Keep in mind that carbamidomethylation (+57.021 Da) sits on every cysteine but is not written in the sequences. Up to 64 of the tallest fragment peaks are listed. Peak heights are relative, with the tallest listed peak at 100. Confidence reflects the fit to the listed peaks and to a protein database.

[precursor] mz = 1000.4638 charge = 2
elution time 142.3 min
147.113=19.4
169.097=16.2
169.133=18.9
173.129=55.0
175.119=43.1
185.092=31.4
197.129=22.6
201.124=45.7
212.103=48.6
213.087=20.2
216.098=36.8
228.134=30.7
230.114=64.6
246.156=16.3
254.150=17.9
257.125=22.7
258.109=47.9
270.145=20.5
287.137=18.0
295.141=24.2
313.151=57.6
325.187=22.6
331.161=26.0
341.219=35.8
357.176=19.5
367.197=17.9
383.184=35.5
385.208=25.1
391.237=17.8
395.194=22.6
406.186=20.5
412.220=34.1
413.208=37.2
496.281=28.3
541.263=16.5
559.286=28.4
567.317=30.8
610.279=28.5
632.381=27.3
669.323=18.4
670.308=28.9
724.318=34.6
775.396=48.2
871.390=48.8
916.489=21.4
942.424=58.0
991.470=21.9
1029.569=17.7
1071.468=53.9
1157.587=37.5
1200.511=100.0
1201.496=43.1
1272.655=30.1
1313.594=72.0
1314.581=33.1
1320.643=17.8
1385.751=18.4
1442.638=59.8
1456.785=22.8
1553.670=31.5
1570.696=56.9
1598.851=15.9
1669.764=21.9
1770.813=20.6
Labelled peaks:
  1200.511 y10+
  1313.594 y11+
  230.114 b2+
  1442.638 y12+
  942.424 y8+
  313.151 b3-H2O+
  1570.696 y13+
  173.129 int TV-CO
  1071.468 y9+
  871.390 y7+
  212.103 b2-H2O+
  258.109 int QE
  201.124 int TV
  175.119 y1+
  413.208 b4-NH3+
  724.318 y6+
  412.220 b4-H2O+
  1553.670 y13-NH3+
  228.134 int VQ
  670.308 b6-NH3+
  610.279 y5+
  331.161 b3+
  1669.764 y14+
  1770.813 y15+
  406.186 y3+
  213.087 b2-NH3+
  357.176 int VQE
  669.323 b6-H2O+
  541.263 b5-NH3+
  246.156 y2+
Top hit: QTTVQEIEEAFNGFCAR
Assignment confidence: confident
Mods: only the fixed ones
Intensity explained: 58%
Backbone bonds with an ion: 14 of 16
From protein: Probable V-type proton ATPase subunit F (vha-9, Q23680)
Neutral mass: 1998.913 Da
Order not fixed by the main ion series: Q1-T2, G13-F14

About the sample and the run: Species listed for the study: Caenorhabditis elegans and Homo sapiens. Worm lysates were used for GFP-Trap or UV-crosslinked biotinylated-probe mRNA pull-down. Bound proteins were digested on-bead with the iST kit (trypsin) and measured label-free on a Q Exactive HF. The protease here was trypsin. Measured on Q Exactive HF (HCD).